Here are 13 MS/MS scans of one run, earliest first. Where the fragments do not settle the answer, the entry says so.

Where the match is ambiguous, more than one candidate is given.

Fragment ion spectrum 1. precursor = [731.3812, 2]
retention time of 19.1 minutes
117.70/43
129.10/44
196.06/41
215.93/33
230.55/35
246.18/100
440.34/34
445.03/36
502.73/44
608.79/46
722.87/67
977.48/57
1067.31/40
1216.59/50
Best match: KNNKDITSEADVK (low)
Neutral mass: 1460.748 Da
Marked peaks: [(129.10, "y1-H2O"), (246.18, "y2"), (608.79, "b11^2"), (722.87, "prec-NH3^2"), (977.48, "y9"), (1216.59, "b11")]

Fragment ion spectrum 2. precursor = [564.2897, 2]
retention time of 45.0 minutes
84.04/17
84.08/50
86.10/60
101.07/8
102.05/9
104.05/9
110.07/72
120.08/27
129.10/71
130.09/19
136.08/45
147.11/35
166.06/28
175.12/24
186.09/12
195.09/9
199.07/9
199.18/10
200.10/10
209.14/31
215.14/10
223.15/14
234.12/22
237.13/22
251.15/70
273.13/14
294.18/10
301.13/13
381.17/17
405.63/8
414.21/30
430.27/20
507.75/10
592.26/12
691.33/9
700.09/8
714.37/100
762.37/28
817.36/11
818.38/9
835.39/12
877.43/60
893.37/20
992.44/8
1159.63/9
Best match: IHYPQQWR (very high)
Molecular formula: C53H74N16O12
Monoisotopic mass: 1126.5672 Da
Precursor mass error: -2.1 ppm
Cleavages seen: 4 of 7
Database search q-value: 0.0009
Taxon: Bacillus atrophaeus
Neutral mass: 1126.565 Da
Residues whose order the peaks leave open: P4-W7
Marked peaks: [(84.04, "imm. Q-NH3"), (86.10, "imm. L/I"), (101.07, "imm. Q"), (110.07, "imm. H"), (136.08, "imm. Y"), (175.12, "y1"), (223.15, "a2"), (251.15, "b2"), (273.13, "HY-CO internal"), (301.13, "HY internal"), (414.21, "b3"), (507.75, "y7^2"), (714.37, "y5"), (877.43, "y6")]

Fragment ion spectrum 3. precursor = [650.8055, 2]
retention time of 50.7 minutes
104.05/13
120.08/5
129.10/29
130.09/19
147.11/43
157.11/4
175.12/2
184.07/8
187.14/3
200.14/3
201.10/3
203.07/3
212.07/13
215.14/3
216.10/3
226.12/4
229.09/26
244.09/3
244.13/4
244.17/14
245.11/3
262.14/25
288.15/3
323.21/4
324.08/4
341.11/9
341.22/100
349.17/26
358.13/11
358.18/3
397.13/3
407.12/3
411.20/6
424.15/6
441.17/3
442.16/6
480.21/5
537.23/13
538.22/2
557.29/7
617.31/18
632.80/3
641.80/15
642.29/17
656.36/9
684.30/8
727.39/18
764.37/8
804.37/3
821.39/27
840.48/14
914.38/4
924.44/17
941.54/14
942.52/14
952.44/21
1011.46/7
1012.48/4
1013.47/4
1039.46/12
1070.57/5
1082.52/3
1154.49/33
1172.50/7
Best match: RMVTEFGMSDK (very high)
Molecular formula: C54H89N15O18S2
Monoisotopic mass: 1299.5951 Da
Precursor mass error: +1.0 ppm
Cleavages seen: 8 of 10
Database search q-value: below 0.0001
Taxon: Bacillus atrophaeus
Neutral mass: 1299.596 Da
Residues whose order the peaks leave open: R1-M2, T4-E5
Marked peaks: [(104.05, "imm. M"), (120.08, "imm. F"), (129.10, "y1-H2O"), (130.09, "y1-NH3"), (147.11, "y1"), (203.07, "SD internal"), (244.13, "y2-H2O"), (245.11, "y2-NH3"), (262.14, "y2"), (288.15, "b2"), (349.17, "y3"), (411.20, "b7^2"), (480.21, "y4"), (537.23, "y5"), (617.31, "b5"), (641.80, "prec-H2O^2"), (642.29, "prec-NH3^2"), (684.30, "y6"), (764.37, "b6"), (804.37, "b7-NH3"), (821.39, "b7"), (914.38, "y8"), (924.44, "a8"), (952.44, "b8"), (1013.47, "y9"), (1039.46, "b9"), (1154.49, "b10")]
Likely also present: NNETLAVTDPPK/2 at m/z 649.83, with b2 229.09, y2 244.17, y3 341.22, b3 358.13, y5 557.29, y6 656.36, y7 727.39, y8 840.48, y10 1070.57

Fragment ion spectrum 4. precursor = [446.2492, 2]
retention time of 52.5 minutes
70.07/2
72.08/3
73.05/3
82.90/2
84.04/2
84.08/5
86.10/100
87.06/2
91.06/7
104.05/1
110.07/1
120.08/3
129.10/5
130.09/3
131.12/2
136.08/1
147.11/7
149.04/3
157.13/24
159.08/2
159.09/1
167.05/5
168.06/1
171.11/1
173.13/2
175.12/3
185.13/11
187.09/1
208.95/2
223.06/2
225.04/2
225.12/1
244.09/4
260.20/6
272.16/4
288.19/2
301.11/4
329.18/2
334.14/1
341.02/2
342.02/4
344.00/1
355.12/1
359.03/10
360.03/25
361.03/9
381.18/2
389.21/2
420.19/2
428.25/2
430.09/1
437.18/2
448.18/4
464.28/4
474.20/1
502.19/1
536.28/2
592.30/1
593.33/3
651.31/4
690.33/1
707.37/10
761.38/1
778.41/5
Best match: LANEGFIK (very high)
Molecular formula: C41H66N10O12
Monoisotopic mass: 890.4862 Da
Precursor mass error: -2.6 ppm
Cleavages seen: 6 of 7
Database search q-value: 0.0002
Taxon: Bacillus atrophaeus
Neutral mass: 890.484 Da
Residues whose order the peaks leave open: G5-F6
Marked peaks: [(84.04, "imm. E-H2O"), (84.08, "imm. K-NH3"), (86.10, "imm. L/I"), (87.06, "imm. N"), (120.08, "imm. F"), (129.10, "y1-H2O"), (130.09, "y1-NH3"), (147.11, "y1"), (157.13, "a2"), (185.13, "b2"), (244.09, "NE internal"), (260.20, "y2"), (301.11, "NEG internal"), (334.14, "EGF internal"), (448.18, "NEGF internal"), (464.28, "y4"), (593.33, "y5"), (707.37, "y6"), (761.38, "y7-NH3"), (778.41, "y7")]

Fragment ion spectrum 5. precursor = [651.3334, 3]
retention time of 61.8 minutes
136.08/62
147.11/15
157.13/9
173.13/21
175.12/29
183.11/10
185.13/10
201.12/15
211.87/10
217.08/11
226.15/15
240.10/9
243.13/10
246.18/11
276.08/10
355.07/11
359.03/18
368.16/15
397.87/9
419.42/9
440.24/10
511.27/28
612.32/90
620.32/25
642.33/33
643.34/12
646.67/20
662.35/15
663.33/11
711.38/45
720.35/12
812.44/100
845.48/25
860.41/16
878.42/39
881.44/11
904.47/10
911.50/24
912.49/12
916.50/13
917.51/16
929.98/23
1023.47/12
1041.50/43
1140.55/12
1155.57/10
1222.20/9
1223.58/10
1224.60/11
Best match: KYQEIESYVTVTAQHR (very high)
Molecular formula: C86H134N24O28
Monoisotopic mass: 1950.9799 Da
Precursor mass error: -0.8 ppm
Cleavages seen: 9 of 15
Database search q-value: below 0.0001
Taxon: Bacillus atrophaeus
Neutral mass: 1950.978 Da
Residues whose order the peaks leave open: K1-I5, E6-S7, Q14-H15
Marked peaks: [(136.08, "imm. Y"), (173.13, "VT-CO internal"), (175.12, "y1"), (183.11, "VT-H2O internal"), (201.12, "VT internal"), (217.08, "ES internal"), (243.13, "EI internal"), (440.24, "y3"), (511.27, "y4"), (612.32, "y5"), (662.35, "b5"), (711.38, "y6"), (812.44, "y7"), (860.41, "b7-H2O"), (878.42, "b7"), (911.50, "y8"), (1041.50, "b8"), (1140.55, "b9"), (1223.58, "b10-H2O")]

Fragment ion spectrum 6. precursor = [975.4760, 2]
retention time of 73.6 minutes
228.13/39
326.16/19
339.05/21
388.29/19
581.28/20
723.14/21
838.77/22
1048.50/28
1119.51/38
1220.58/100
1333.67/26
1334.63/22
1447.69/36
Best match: LNSSTNLTADDDEWLKK (high)
Molecular formula: C83H132N22O32
Monoisotopic mass: 1948.9378 Da
Precursor mass error: -0.2 ppm
Cleavages seen: 5 of 16
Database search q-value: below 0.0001
Taxon: Bacillus atrophaeus
Neutral mass: 1948.937 Da
Residues whose order the peaks leave open: L1-N2, S3-N6, T8-A9, D10-W14, L15-K17
Marked peaks: [(228.13, "b2"), (388.29, "y3"), (1048.50, "y8"), (1220.58, "y10"), (1333.67, "y11")]

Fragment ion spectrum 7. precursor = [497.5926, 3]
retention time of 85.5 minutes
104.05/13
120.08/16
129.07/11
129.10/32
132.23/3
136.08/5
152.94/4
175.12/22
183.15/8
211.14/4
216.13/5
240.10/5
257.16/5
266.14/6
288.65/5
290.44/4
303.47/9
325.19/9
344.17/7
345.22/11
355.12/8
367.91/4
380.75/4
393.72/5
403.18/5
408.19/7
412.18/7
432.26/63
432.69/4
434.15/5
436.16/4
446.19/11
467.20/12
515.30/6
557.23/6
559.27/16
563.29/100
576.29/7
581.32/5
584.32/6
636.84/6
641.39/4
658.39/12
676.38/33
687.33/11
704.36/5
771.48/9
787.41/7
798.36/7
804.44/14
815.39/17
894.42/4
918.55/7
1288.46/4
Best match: SKDDLQQIMSAVR (very high)
Molecular formula: C61H107N19O22S
Monoisotopic mass: 1489.7559 Da
Precursor mass error: +0.1 ppm
Cleavages seen: 9 of 12
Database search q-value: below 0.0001
Taxon: Bacillus atrophaeus
Neutral mass: 1489.756 Da
Residues whose order the peaks leave open: S1-K2, A11-V12
Marked peaks: [(104.05, "imm. M"), (175.12, "y1"), (216.13, "b2"), (257.16, "y2-NH3"), (344.17, "b6^2"), (345.22, "y3"), (393.72, "y7-H2O^2"), (408.19, "b7^2"), (432.26, "y4"), (446.19, "b4"), (559.27, "b5"), (563.29, "y5"), (676.38, "y6"), (687.33, "b6"), (787.41, "y7-NH3"), (798.36, "b7-NH3"), (804.44, "y7"), (815.39, "b7")]

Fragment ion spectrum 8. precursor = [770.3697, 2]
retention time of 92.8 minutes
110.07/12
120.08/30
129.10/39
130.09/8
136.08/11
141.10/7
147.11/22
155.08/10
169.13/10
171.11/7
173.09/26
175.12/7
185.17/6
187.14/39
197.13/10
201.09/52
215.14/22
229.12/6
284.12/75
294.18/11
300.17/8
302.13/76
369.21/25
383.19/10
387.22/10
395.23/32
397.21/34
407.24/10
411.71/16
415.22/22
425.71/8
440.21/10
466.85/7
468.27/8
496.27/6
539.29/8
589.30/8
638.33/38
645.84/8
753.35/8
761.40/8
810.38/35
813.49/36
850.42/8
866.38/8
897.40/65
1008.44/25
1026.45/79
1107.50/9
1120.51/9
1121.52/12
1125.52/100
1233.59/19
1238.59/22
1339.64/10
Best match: AETIVESGDGWTFK (very high)
Molecular formula: C69H102N16O24
Monoisotopic mass: 1538.7253 Da
Precursor mass error: -0.3 ppm
Cleavages seen: 11 of 13
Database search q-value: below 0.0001
Taxon: Bacillus atrophaeus
Neutral mass: 1538.725 Da
Residues whose order the peaks leave open: A1-E2, G10-W11
Marked peaks: [(120.08, "imm. F"), (129.10, "y1-H2O"), (130.09, "y1-NH3"), (147.11, "y1"), (173.09, "a2"), (187.14, "TI-CO internal"), (197.13, "TI-H2O internal"), (201.09, "b2"), (215.14, "TI internal"), (229.12, "VE internal"), (284.12, "b3-H2O"), (294.18, "y2"), (302.13, "b3"), (387.22, "a4"), (395.23, "y3"), (397.21, "b4-H2O"), (415.22, "b4"), (496.27, "b5-H2O"), (638.33, "y5"), (753.35, "y6"), (810.38, "y7"), (897.40, "y8"), (1008.44, "y9-H2O"), (1026.45, "y9"), (1107.50, "y10-H2O"), (1125.52, "y10"), (1238.59, "y11"), (1339.64, "y12")]

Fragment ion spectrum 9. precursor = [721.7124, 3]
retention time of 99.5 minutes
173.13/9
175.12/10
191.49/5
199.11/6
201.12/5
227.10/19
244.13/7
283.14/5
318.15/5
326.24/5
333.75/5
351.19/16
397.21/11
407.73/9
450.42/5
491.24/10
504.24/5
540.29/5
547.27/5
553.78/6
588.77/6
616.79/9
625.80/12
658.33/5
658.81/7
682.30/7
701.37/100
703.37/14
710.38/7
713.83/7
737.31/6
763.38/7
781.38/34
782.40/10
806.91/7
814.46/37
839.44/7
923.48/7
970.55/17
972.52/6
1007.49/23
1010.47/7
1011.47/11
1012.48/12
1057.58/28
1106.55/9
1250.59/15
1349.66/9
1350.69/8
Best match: VGHTGTLDPEVSGVLPIC[Carbamidomethyl]VGR (high)
Molecular formula: C93H155N27O30S
Monoisotopic mass: 2162.1154 Da
Precursor mass error: -0.0 ppm
Cleavages seen: 9 of 20
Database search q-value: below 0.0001
Taxon: Bacillus atrophaeus
Neutral mass: 2162.115 Da
Residues whose order the peaks leave open: V1-D8, P9-E10, P16-I17, C18-G20
Marked peaks: [(175.12, "y1"), (199.11, "PE-CO internal"), (227.10, "PE internal"), (244.13, "VSG internal"), (351.19, "y6^2"), (407.73, "y7^2"), (491.24, "y4"), (504.24, "b10^2"), (553.78, "b11^2"), (616.79, "b13-H2O^2"), (625.80, "b13^2"), (701.37, "y6"), (763.38, "b8-H2O"), (781.38, "b8"), (814.46, "y7"), (970.55, "y9"), (1007.49, "b10"), (1057.58, "y10"), (1106.55, "b11"), (1250.59, "b13"), (1349.66, "b14")]

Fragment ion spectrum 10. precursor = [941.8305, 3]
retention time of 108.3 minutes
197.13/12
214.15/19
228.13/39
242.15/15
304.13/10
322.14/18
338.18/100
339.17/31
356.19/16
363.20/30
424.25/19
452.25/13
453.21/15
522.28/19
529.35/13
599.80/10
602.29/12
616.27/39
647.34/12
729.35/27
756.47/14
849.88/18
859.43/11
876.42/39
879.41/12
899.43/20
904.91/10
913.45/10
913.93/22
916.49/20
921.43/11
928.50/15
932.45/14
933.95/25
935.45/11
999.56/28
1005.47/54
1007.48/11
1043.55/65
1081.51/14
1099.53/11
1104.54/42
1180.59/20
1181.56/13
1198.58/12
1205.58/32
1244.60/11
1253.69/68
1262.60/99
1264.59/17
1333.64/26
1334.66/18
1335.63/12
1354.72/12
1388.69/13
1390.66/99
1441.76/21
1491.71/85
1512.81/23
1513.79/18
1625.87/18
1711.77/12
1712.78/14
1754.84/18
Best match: QLNIEEGDTVVIASTPIPGHELIYSK (high)
Molecular formula: C126H203N31O42
Monoisotopic mass: 2822.4702 Da
Precursor mass error: -0.2 ppm
Cleavages seen: 8 of 25
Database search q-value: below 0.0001
Taxon: Bacillus atrophaeus
Neutral mass: 2822.470 Da
Residues whose order the peaks leave open: Q1-L2, I4-V10, S14-T15, P16-I17, P18-K26
Marked peaks: [(214.15, "a2"), (242.15, "b2"), (338.18, "b3-H2O"), (339.17, "b3-NH3"), (356.19, "b3"), (452.25, "b4-NH3"), (522.28, "y9^2"), (647.34, "PGHELI internal"), (1043.55, "y9"), (1081.51, "b10-H2O"), (1099.53, "b10"), (1180.59, "b11-H2O"), (1181.56, "b11-NH3"), (1198.58, "b11"), (1253.69, "y11"), (1441.76, "y13"), (1512.81, "y14"), (1625.87, "y15")]

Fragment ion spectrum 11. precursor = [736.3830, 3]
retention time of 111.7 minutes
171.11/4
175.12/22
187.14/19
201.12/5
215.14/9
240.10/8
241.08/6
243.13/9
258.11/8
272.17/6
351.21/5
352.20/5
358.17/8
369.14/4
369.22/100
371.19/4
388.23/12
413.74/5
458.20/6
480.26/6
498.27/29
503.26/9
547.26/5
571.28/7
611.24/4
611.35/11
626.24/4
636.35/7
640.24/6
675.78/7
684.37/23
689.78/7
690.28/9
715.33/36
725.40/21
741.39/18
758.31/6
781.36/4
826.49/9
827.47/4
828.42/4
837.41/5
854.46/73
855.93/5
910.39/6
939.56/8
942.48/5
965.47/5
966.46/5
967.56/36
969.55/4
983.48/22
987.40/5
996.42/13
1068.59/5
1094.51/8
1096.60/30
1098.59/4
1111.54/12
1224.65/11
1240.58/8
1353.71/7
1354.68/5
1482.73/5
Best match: DADRIIGLLEQEENIEPPR (very high)
Molecular formula: C94H155N27O34
Monoisotopic mass: 2206.1230 Da
Precursor mass error: +1.9 ppm
Cleavages seen: 15 of 18
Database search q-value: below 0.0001
Taxon: Bacillus atrophaeus
Neutral mass: 2206.127 Da
Residues whose order the peaks leave open: D1-R4
Marked peaks: [(171.11, "IG internal"), (175.12, "y1"), (215.14, "LE-CO internal"), (240.10, "EQ-H2O internal"), (243.13, "LE internal"), (258.11, "EQ internal"), (272.17, "y2"), (351.21, "y3-H2O"), (352.20, "y3-NH3"), (369.22, "y3"), (371.19, "b7^2"), (458.20, "b4"), (480.26, "y4-H2O"), (498.27, "y4"), (547.26, "y9-H2O^2"), (571.28, "b5"), (611.35, "y5"), (684.37, "b6"), (725.40, "y6"), (741.39, "b7"), (837.41, "y7-NH3"), (854.46, "b8"), (939.56, "a9"), (965.47, "y8-H2O"), (966.46, "y8-NH3"), (967.56, "b9"), (983.48, "y8"), (1094.51, "y9-NH3"), (1096.60, "b10"), (1111.54, "y9"), (1224.65, "b11"), (1240.58, "y10"), (1353.71, "b12"), (1482.73, "b13")]

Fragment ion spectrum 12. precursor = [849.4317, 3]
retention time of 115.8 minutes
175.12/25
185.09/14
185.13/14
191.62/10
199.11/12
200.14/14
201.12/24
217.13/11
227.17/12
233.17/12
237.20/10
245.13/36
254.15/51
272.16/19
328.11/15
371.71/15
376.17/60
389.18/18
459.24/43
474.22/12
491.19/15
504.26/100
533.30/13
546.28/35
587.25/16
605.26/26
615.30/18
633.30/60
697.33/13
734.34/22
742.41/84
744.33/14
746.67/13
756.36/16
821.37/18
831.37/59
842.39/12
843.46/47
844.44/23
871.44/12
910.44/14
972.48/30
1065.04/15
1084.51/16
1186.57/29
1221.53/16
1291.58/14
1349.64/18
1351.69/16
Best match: ASLLGVDQLNWYDVETPVGENVK (high)
Molecular formula: C114H176N28O38
Monoisotopic mass: 2545.2700 Da
Precursor mass error: +1.3 ppm
Cleavages seen: 6 of 22
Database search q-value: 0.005
Taxon: Bacillus atrophaeus
Neutral mass: 2545.273 Da
Residues whose order the peaks leave open: A1-L3, L4-W11, Y12-V14, P17-V18, G19-K23
Marked peaks: [(254.15, "b3-H2O"), (272.16, "b3"), (371.71, "y7^2"), (546.28, "y5"), (742.41, "y7"), (843.46, "y8"), (972.48, "y9"), (1349.64, "y12")]

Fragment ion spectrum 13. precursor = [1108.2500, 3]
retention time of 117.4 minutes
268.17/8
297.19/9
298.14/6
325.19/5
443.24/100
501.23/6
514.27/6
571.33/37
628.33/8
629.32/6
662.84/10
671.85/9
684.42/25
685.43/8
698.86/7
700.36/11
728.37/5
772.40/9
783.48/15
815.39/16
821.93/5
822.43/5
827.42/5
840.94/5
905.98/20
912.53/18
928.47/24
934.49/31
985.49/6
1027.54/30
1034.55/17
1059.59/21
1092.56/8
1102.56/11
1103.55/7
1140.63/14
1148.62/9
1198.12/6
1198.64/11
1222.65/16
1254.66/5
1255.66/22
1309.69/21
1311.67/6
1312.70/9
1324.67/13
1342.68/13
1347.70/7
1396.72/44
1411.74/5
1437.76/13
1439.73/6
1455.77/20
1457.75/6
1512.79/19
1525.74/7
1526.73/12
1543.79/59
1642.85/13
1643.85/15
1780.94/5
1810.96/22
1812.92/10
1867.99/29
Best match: SLNGEKADIVLDSIGPAVFSSYFEVLKPNGR (very high)
Molecular formula: C150H236N38O47
Monoisotopic mass: 3321.7245 Da
Precursor mass error: +1.1 ppm
Cleavages seen: 22 of 30
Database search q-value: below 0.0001
Taxon: Bacillus atrophaeus
Neutral mass: 3321.728 Da
Residues whose order the peaks leave open: S1-E5, P16-A17, P28-R31
Marked peaks: [(268.17, "IGP internal"), (298.14, "b3-NH3"), (325.19, "GPAV internal"), (443.24, "y4"), (501.23, "b5"), (514.27, "b10^2"), (571.33, "y5"), (628.33, "b12^2"), (629.32, "b6"), (662.84, "b13-H2O^2"), (671.85, "b13^2"), (684.42, "y6"), (698.86, "y12^2"), (700.36, "b7"), (772.40, "y13^2"), (783.48, "y7"), (815.39, "b8"), (821.93, "y14^2"), (822.43, "y14^2 M+1"), (840.94, "b17^2"), (905.98, "y16^2"), (912.53, "y8"), (928.47, "b9"), (934.49, "y17^2"), (1027.54, "b10"), (1034.55, "y19^2"), (1059.59, "y9"), (1102.56, "prec-NH3^3"), (1140.63, "b11"), (1148.62, "y21^2"), (1198.12, "y22^2"), (1222.65, "y10"), (1255.66, "b12"), (1309.69, "y11"), (1324.67, "b13-H2O"), (1342.68, "b13"), (1347.70, "y25^2"), (1396.72, "y12"), (1411.74, "y26^2"), (1437.76, "b14-H2O"), (1455.77, "b14"), (1512.79, "b15"), (1543.79, "y13"), (1642.85, "y14"), (1643.85, "y14 M+1"), (1810.96, "y16"), (1867.99, "y17")]

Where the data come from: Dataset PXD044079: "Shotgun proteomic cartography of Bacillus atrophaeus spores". Taxon: Bacillus atrophaeus ATCC 9372. Shotgun proteomics was used to catalogue the proteome of Bacillus atrophaeus spores, a biological indicator used to test decontamination procedures. Four spore protein samples were analysed. Conditions of this sample: strain: ATCC 9372; material: spores; extract: SDS-PAGE single band, trypsin digest. Protease used: trypsin. The spectra were recorded on Q Exactive HF.